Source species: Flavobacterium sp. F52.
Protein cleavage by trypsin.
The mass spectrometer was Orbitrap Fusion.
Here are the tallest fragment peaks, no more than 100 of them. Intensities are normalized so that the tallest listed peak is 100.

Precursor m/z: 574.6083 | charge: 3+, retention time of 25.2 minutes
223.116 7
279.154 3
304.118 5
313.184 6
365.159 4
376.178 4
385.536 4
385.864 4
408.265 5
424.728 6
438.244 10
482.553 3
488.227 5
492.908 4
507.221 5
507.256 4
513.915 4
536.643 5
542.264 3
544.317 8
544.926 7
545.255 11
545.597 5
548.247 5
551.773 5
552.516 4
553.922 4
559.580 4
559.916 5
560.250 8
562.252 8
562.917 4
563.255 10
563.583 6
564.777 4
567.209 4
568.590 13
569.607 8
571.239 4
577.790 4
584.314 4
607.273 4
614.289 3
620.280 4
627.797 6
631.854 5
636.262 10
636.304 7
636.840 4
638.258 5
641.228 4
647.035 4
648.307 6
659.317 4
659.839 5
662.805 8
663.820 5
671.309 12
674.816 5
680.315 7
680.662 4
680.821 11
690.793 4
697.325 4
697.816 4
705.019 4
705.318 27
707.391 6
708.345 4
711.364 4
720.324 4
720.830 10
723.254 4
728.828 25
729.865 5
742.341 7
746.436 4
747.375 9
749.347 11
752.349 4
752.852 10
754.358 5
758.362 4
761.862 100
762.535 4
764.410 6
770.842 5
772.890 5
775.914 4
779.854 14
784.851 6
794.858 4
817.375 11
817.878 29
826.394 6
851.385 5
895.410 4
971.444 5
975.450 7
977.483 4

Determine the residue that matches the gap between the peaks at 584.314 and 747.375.
The step is 163.061; tyrosine (Y) has residue mass 163.063 and matches it.

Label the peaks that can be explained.
y4 507.221, y5 +E 636.262, y6 +L 749.347, y8 +PE 975.450, y8++ 488.227, y11++ +DRY 705.318, y12++ +L 761.862, b3 +AQL 313.184, b5 +DR 584.314, b6 +Y 747.375, y12-H2O++ 752.852, y13-NH3++ 817.375

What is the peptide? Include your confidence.
AQLDRYPELENDMK
Confidence in the match: 0.99

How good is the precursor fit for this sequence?
By calculation the m/z is 574.6103, which means an error of -3.5 ppm.

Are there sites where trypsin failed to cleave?
1 skipped, after R5.

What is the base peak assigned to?
m/z 761.862 represents y12++, namely the last 12 residues (LDRYPELENDMK), charge 2+.

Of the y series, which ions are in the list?
y4, y5, y6, y8, y11 and y12.